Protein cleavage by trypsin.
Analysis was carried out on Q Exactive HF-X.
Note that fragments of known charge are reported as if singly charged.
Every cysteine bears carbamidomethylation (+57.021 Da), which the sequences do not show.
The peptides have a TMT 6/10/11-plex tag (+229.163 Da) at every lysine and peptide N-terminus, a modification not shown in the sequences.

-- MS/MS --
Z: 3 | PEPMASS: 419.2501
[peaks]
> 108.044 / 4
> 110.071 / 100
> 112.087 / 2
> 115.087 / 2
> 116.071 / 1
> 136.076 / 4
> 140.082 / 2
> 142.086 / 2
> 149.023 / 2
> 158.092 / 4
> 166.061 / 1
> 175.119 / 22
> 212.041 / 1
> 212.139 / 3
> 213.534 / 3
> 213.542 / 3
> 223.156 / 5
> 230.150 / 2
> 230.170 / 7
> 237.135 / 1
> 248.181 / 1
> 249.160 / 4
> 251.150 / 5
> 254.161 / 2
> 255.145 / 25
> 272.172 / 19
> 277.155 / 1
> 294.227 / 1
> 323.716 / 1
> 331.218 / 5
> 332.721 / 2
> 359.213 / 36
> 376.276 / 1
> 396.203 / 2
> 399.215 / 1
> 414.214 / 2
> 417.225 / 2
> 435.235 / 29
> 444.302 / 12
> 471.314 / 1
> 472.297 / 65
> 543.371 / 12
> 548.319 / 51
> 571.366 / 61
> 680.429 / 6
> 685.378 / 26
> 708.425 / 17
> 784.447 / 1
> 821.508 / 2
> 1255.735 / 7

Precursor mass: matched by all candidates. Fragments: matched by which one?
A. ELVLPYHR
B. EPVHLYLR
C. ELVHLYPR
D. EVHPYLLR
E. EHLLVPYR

Pick C, ELVHLYPR. Ion types: b and y; matched: 6 for A, 2 for B, 11 for C, 2 for D and 4 for E.

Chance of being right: 99%
Assignments: 175.119 = y1, 272.172 = y2, 435.235 = y3, 548.319 = y4, 685.378 = y5, 784.447 = y6, 359.213 = b1, 472.297 = b2, 571.366 = b3, 708.425 = b4, 821.508 = b5, 158.092 = y1-NH3, 254.161 = y2-H2O, 255.145 = y2-NH3, 417.225 = y3-H2O, 331.218 = a1, 444.302 = a2, 543.371 = a3, 680.429 = a4, 1255.735 = precursor, 223.156 = internal-HL-CO, 237.135 = internal-VH, 249.160 = internal-LY-CO, 251.150 = internal-HL, 277.155 = internal-LY, 414.214 = internal-HLY, 110.071 = Imm-H, 112.087 = Imm-R-NH3, 136.076 = Imm-Y, 230.170 = intact tag